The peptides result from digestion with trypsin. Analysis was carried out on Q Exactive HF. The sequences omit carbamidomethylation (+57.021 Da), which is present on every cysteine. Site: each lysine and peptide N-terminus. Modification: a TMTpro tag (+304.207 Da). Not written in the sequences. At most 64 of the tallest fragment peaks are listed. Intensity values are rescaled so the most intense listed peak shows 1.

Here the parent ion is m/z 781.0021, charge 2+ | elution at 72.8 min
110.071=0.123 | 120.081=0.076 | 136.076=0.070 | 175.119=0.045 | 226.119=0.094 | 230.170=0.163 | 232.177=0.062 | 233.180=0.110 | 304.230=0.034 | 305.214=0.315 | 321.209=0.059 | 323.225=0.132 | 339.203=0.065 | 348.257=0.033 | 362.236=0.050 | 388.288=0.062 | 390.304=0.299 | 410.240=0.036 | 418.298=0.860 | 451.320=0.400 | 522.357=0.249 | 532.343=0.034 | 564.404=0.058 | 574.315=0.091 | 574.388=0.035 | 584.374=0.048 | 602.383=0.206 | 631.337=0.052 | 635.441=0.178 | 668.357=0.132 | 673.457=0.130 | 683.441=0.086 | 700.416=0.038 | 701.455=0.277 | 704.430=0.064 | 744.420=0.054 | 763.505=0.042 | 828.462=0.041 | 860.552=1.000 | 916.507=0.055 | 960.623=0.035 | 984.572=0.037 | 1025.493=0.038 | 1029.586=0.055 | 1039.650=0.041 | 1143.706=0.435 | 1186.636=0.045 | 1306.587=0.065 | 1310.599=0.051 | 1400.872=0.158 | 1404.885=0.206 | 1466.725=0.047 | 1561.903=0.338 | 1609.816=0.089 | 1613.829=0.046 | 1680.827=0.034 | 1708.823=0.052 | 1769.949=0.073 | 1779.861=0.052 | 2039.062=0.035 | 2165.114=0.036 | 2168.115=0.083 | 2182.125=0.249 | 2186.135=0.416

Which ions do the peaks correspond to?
[(451.320, "y1 +K"), (522.357, "y2 +A"), (635.441, "y3 +I"), (763.505, "y4 +Q"), (860.552, "y5 +P"), (1143.706, "y8 +PSV"), (418.298, "b1 +L"), (602.383, "b3 +PS"), (701.455, "b4 +V"), (1039.650, "b7 +PQI"), (584.374, "b3-18"), (683.441, "b4-18"), (390.304, "a1"), (574.388, "a3"), (673.457, "a4"), (226.119, "int PQ"), (339.203, "int PQI"), (410.240, "int PQIA"), (305.214, "whole tag")]

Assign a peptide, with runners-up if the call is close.
LPSVPQIAK, very high

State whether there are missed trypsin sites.
Count: 0.

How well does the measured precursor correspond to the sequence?
The calculated m/z is 781.0021, so the error is 0.0 ppm.

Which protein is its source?
RAP1 GTPase activating protein 2 (Rap1gap2, A0A8I6AMZ1), residues 294 to 302.

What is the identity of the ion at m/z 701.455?
m/z 701.455 represents b4, namely the first 4 residues (LPSV), charge 1+.